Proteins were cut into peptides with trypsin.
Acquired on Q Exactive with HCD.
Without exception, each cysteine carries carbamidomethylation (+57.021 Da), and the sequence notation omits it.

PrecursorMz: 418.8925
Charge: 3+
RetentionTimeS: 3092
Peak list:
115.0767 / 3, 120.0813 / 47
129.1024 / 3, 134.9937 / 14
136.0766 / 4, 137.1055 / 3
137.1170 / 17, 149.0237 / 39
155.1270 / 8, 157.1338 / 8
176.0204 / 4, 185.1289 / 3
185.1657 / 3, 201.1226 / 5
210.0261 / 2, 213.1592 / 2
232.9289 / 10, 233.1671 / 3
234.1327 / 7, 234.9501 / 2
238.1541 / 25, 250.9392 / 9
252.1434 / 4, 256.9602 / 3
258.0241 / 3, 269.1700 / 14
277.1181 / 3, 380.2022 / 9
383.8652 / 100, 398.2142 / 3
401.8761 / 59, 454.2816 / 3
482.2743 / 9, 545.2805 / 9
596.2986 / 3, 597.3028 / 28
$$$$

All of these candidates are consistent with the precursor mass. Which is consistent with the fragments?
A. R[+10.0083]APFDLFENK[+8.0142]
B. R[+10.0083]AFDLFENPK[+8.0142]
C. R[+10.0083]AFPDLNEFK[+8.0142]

It's A: R[+10.0083]APFDLFENK[+8.0142]. Match counts for b and y ions: 7 for A, 2 for B and 5 for C.

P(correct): 99%
Interpreted peaks: imm(F) at 120.0813, y_1-H2O+ at 137.1170, y_1+ at 155.1270, b_2+ at 238.1541, y_2-NH3+ at 252.1434, y_2+ at 269.1700, y_3-H2O+ at 380.2022, y_3+ at 398.2142, a_4+ at 454.2816, b_4+ at 482.2743, y_4+ at 545.2805, b_5+ at 597.3028